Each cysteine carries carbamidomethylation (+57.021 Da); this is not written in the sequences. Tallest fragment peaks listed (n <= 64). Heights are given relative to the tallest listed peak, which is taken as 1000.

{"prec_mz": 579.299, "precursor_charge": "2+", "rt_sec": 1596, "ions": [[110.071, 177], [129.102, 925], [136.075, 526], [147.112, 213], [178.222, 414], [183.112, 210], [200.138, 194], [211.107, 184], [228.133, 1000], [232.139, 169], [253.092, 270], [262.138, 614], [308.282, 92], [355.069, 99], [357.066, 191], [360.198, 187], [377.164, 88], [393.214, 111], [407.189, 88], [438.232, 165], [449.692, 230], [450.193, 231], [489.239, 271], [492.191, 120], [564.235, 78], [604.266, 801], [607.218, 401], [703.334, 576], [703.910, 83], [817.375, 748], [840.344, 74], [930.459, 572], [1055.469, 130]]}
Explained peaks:
- y(2) +GR, 232.139
- y(3) +Q, 360.198
- y(4) +E, 489.239
- y(5) +D, 604.266
- y(6) +V, 703.334
- y(7) +N, 817.375
- y(8) +L, 930.459
- b(2) +LN, 228.133
- b(2)-NH3, 211.107
- b(4)-NH3, 438.232
- a(2), 200.138
Possible peptides: {"LNLNVDEQGR": "secure"}
Modified residues: none; Elemental formula: C47H80N16O18; Bond coverage: 7 of 9; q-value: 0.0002; Order taken from the database: L1-N2, G9-R10

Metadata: Peptides were generated by digestion with trypsin. Measured on Orbitrap Fusion Lumos (HCD).